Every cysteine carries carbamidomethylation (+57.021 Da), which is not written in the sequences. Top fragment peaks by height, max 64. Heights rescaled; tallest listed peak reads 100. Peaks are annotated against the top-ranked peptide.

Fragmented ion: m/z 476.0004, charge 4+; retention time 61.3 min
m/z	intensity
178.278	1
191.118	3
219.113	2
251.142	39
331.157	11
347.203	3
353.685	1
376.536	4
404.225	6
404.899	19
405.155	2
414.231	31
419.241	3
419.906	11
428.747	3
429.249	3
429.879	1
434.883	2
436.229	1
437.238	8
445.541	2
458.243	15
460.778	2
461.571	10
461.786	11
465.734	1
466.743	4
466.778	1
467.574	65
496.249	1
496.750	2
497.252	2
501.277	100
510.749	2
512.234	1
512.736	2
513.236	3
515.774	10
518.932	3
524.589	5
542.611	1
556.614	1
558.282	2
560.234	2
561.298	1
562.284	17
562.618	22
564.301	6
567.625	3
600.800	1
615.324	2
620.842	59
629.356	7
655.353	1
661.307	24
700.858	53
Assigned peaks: {"347.203": "y3+", "404.225": "y4+", "501.277": "y5+", "251.142": "y5++", "661.307": "y6+", "331.157": "y6++", "436.229": "y8++", "567.625": "y15+++", "353.685": "b6++", "515.774": "b9++", "564.301": "b10++", "376.536": "b10+++", "620.842": "b11++", "414.231": "b11+++", "700.858": "b12++", "467.574": "b12+++", "518.932": "b14+++", "542.611": "b15+++"}
Top candidate: TVPRHDPLNPLCPGATR (high)
Formula: C81H133N27O24S; Precursor mass error: -0.7 ppm; Matched intensity: 70%; Source protein: Galactose-1-phosphate uridylyltransferase (Galt, Q03249); Measured neutral mass: 1899.972 Da; Stretches of unproven order: T1-V2, P3-D6, P7-N9, T16-R17

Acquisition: organism=Mus musculus. Digestion: trypsin. Instrument = LTQ Orbitrap; fragmentation = CID.